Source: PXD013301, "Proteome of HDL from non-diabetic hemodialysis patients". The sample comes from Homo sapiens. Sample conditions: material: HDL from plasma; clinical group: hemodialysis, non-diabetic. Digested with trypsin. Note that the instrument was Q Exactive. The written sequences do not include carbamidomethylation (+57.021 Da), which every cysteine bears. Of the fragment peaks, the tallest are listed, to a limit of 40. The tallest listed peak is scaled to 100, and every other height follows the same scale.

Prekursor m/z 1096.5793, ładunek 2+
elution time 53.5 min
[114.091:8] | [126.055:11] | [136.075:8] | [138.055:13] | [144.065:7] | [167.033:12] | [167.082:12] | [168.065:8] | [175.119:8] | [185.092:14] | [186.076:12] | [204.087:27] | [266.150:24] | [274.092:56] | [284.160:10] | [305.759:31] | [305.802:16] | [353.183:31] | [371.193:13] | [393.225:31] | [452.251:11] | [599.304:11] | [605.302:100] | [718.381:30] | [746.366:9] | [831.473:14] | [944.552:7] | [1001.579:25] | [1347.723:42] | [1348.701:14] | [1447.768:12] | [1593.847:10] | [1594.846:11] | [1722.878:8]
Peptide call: PSVSVEFVTNMGIIIPDFAR
Assignment confidence: confident, 99%
Chemical formula: C100H158N24O29S; Theoretical neutral mass: 2191.1347 Da; Intensity explained: 58%; Cleavages seen: 12 of 19; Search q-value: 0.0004; Stretches of unproven order: P1-S2, V8-M11, P16-D17, F18-A19
Peak labels:
[114.091:8] n/a | [126.055:11] n/a | [136.075:8] n/a | [138.055:13] n/a | [144.065:7] n/a | [167.033:12] n/a | [167.082:12] b2-H2O | [168.065:8] n/a | [175.119:8] y1 | [185.092:14] b2 | [186.076:12] n/a | [204.087:27] n/a | [266.150:24] b3-H2O | [274.092:56] n/a | [284.160:10] b3 | [305.759:31] n/a | [305.802:16] n/a | [353.183:31] b4-H2O | [371.193:13] b4 | [393.225:31] y3 | [452.251:11] b5-H2O | [599.304:11] b6 | [605.302:100] y5 | [718.381:30] a7 | [746.366:9] b7 | [831.473:14] y7 | [944.552:7] y8 | [1001.579:25] y9 | [1347.723:42] n/a | [1348.701:14] n/a | [1447.768:12] n/a | [1593.847:10] y14 | [1594.846:11] y14 13C | [1722.878:8] y15